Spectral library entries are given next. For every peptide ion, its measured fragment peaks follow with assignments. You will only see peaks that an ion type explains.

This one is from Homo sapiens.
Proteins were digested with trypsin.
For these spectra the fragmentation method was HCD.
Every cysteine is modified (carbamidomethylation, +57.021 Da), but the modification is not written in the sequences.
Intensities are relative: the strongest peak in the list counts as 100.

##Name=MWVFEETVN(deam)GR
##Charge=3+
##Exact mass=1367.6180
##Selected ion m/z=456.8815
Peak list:
mz:102.055 ab:48.3 imm(E)
mz:104.053 ab:27.8 imm(M)
mz:120.081 ab:73.8 imm(F)
mz:159.091 ab:12.1 imm(W)
mz:173.128 ab:13.7 internal-TV-CO
mz:175.119 ab:17.7 y1
mz:201.122 ab:10.4 internal-TV
mz:219.148 ab:8.5 internal-VF-CO
mz:232.140 ab:74.7 y2
mz:247.144 ab:7.4 internal-VF
mz:258.162 ab:9.5 internal-WV-CO
mz:277.118 ab:10.8 internal-FE
mz:286.153 ab:8.9 internal-WV
mz:290.131 ab:19.7 a2
mz:318.127 ab:35.1 b2
mz:330.140 ab:8.1 y3-NH3
mz:347.167 ab:100.0 y3
mz:417.194 ab:22.9 b3
mz:446.235 ab:39.4 y4
mz:547.282 ab:22.7 y5
mz:676.318 ab:7.8 y6
mz:693.300 ab:8.3 b5
END
Certainty: 0.99

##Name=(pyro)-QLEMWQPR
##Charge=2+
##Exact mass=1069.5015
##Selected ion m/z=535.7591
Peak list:
mz:159.092 ab:31.1 imm(W)
mz:175.119 ab:23.1 y1
mz:197.128 ab:32.5 a2
mz:225.124 ab:22.8 b2
mz:255.145 ab:15.3 y2-NH3
mz:272.172 ab:96.5 y2
mz:315.147 ab:5.5 internal-WQ
mz:354.166 ab:72.4 b3
mz:383.206 ab:7.3 y3-NH3
mz:400.230 ab:61.7 y3
mz:586.309 ab:100.0 y4
mz:671.287 ab:19.6 b5
mz:717.348 ab:42.9 y5
mz:828.379 ab:5.4 y6-H2O
END
Certainty: 0.99